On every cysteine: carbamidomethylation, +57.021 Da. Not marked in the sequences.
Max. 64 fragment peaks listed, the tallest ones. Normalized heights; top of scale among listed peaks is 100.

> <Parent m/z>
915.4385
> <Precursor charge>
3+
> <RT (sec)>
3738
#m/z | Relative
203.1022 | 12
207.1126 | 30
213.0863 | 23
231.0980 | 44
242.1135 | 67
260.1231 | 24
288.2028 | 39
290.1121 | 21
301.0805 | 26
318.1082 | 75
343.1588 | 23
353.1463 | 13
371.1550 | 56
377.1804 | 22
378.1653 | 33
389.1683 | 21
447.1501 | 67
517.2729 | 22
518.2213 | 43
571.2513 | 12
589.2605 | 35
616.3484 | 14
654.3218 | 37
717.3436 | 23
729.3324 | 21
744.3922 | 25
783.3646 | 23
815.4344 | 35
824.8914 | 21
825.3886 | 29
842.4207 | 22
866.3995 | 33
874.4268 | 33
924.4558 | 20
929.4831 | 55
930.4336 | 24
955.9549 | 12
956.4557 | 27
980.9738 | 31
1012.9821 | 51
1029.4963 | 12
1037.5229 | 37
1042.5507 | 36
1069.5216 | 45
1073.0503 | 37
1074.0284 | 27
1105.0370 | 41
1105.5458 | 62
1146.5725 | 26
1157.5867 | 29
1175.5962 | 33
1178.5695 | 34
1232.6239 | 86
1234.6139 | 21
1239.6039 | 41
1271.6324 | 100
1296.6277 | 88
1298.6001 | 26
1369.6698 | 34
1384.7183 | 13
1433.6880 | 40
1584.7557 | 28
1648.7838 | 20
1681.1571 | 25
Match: SATEFAINYVNTHGPLVM[Oxidation]ETNTYR, probability 99%
Matched intensity: 54%
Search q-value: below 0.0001
Observed mass: 2743.294 Da
Order not fixed by the main ion series: S1-T3, N11-T12, P15-M18, T20-R24
Ions assigned:
| m/z | ion |
|---|---|
| 242.11 | b3-H2O |
| 260.12 | b3 |
| 371.16 | b4-H2O |
| 377.18 | internal NYV |
| 378.17 | internal TEF |
| 389.17 | b4 |
| 518.22 | b5-H2O |
| 589.26 | b6-H2O |
| 654.32 | y5 |
| 717.34 | y12 2+ |
| 783.36 | y6 |
| 824.89 | y14 2+ |
| 825.39 | y14 2+ M+1 |
| 866.40 | y7-CH4SO |
| 874.43 | y15 2+ |
| 955.95 | y16 2+ |
| 956.46 | y16 2+ M+1 |
| 980.97 | y17-CH4SO 2+ |
| 1012.98 | y17 2+ |
| 1037.52 | y18-CH4SO 2+ |
| 1069.52 | y18 2+ |
| 1105.04 | y19 2+ |
| 1105.55 | y19 2+ M+1 |
| 1146.57 | y20-CH4SO 2+ |
| 1178.57 | y20 2+ |
| 1232.62 | y11-CH4SO |
| 1239.60 | y10 |
| 1296.63 | y11 |
| 1433.69 | y12 |
| 1584.76 | b15-H2O |
| 1648.78 | y14 |

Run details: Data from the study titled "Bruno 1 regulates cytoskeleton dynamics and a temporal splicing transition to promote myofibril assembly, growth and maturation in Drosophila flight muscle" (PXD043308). This sample is of Drosophila melanogaster origin. Conditions of this sample: material: flight muscle. The sample was digested using trypsin. The spectra come from Q Exactive HF, and fragmentation was by HCD.